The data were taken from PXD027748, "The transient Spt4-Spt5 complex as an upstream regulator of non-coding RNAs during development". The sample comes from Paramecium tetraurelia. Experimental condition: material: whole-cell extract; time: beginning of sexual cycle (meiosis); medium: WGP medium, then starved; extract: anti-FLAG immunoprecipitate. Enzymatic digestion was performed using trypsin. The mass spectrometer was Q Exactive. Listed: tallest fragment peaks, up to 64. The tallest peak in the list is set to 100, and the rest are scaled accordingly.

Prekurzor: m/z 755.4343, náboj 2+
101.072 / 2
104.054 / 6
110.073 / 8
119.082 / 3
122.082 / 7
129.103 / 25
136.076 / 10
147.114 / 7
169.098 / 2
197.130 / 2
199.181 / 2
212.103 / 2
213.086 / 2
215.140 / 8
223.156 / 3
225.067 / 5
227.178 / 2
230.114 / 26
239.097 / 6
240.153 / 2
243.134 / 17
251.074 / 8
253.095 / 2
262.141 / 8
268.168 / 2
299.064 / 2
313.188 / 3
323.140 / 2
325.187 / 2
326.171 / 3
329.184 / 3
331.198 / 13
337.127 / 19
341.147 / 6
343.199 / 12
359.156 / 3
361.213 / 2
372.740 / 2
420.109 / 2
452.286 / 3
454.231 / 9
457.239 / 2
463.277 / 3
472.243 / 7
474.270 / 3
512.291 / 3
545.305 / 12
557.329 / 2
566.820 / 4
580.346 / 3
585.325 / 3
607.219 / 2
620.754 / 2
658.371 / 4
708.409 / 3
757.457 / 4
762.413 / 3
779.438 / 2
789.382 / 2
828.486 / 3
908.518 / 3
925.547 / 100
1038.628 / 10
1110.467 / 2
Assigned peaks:
- 147.114: y1
- 474.270: y4
- 545.305: y5
- 757.457: y7
- 925.547: y9
- 463.277: y9²⁺
- 1038.628: y10
- 243.134: b2
- 472.243: b4
- 585.325: b5
- 129.103: y1-H2O
- 329.184: y3-NH3
- 457.239: y4-NH3
- 908.518: y9-NH3
- 326.171: b3-H2O
- 454.231: b4-H2O
- 215.140: a2
- 557.329: a5
- 169.098: internal-PA
- 212.103: internal-TQ-H2O
- 230.114: internal-TQ
- 268.168: internal-PAV
- 313.188: internal-LAQ
- 325.187: internal-TQL-H2O
- 341.147: internal-ETQ-H2O
- 343.199: internal-TQL
- 359.156: internal-ETQ
- 452.286: internal-PAVLA
- 580.346: internal-PAVLAQ
- 101.072: Imm-Q
Rank 1: LETQLPAVLAQQAK [99%]
Chemical formula: C67H116N18O21 | Explained intensity: 66% | Bonds covered: 7 of 13 | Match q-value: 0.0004